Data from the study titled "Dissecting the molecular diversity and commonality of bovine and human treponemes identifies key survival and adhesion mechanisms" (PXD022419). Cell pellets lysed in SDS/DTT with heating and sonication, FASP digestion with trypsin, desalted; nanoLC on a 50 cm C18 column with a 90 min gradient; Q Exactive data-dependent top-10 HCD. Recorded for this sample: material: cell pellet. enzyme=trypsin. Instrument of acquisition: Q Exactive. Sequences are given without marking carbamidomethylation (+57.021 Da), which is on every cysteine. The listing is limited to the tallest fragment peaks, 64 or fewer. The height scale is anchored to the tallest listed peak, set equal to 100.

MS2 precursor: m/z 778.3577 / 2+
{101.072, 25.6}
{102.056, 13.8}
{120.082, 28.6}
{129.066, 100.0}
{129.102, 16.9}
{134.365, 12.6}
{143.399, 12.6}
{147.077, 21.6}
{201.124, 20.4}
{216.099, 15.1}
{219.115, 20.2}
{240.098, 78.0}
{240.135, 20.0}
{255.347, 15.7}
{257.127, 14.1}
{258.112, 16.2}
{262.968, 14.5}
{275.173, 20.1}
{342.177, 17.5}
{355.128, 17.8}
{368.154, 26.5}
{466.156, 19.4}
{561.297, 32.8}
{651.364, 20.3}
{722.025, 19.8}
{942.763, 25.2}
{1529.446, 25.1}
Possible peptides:
1. EQQDEFAFASQQK - 90%
Elemental formula: C67H98N18O25
Theoretical neutral mass: 1554.6951 Da
Precursor error: +3.7 ppm
Intensity explained: 39%
Bond coverage: 3 of 12
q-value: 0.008
Source protein: Acetyl-CoA C-acetyltransferase (HMPREF9195_01621, A0AA87TEM2)
Neutral mass: 1554.701 Da
Interpreted peaks: Q immonium (101.072) | a1 (102.056) | F immonium (120.082) | y1-H2O (129.102) | b2-H2O (240.098) | b2 (258.112) | y2 (275.173) | b3-H2O (368.154) | y5 (561.297)